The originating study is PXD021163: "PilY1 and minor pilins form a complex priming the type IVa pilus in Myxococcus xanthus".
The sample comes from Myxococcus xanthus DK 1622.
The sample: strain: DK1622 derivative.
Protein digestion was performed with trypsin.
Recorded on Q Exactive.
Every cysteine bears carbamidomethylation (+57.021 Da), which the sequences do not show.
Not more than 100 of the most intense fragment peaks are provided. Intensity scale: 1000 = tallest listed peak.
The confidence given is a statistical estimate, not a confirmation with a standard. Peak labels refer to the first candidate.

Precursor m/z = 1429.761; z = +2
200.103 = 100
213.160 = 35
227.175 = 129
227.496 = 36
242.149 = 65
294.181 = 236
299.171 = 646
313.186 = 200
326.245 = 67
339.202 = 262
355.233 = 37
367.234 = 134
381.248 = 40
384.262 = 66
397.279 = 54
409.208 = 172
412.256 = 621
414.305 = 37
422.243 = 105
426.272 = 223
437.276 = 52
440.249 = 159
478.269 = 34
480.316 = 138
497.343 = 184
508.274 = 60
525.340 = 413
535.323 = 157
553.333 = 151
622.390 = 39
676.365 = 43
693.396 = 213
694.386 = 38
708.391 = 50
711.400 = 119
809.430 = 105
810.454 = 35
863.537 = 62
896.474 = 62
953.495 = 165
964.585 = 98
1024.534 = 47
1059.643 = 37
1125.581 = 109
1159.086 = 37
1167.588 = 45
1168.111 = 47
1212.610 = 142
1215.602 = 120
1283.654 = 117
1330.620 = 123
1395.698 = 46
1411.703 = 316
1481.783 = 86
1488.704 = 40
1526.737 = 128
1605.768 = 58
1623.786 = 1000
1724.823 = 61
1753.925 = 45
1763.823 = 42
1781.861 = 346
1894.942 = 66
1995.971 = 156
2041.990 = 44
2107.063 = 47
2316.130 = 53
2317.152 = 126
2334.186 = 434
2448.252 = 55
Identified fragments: int. AQ at 200.103, int. LV at 213.160, int. LL at 227.175, int. QL at 242.149, y2 at 294.181, b3 at 299.171, int. AQL at 313.186, int. PLQ at 339.202, int. QLL at 355.233, a4 at 384.262, y3 at 409.208, b4 at 412.256, int. AQLL at 426.272, int. PLQT at 440.249, a5 at 497.343, y4 at 508.274, b5 at 525.340, int. PLQTL at 553.333, b6 at 622.390, y6 at 708.391, y7 at 809.430, b8 at 863.537, y8 at 896.474, y9 at 953.495, b9 at 964.585, y10 at 1024.534, b10-H2O at 1059.643, y11 at 1125.581, y23-NH3²⁺ at 1159.086, y23²⁺ at 1167.588, y12 at 1212.610, y13 at 1283.654, y14 at 1411.703, y15 at 1526.737, y16-H2O at 1605.768, y16 at 1623.786, y17 at 1724.823, y18 at 1781.861, y19 at 1894.942, y20 at 1995.971, y23-NH3 at 2317.152, y23 at 2334.186
Top hit: VAQLLPLQTLGTPDQASTAGSTSLVDFK
Assignment confidence: 99%
Modifications: none
Formula: C126H208N32O43
Intensity explained: 79%
Cleavages seen: 22 of 27
Taxon: Myxococcus xanthus
Order taken from the database: V1-Q3, L7-Q8, S23-L24, F27-K28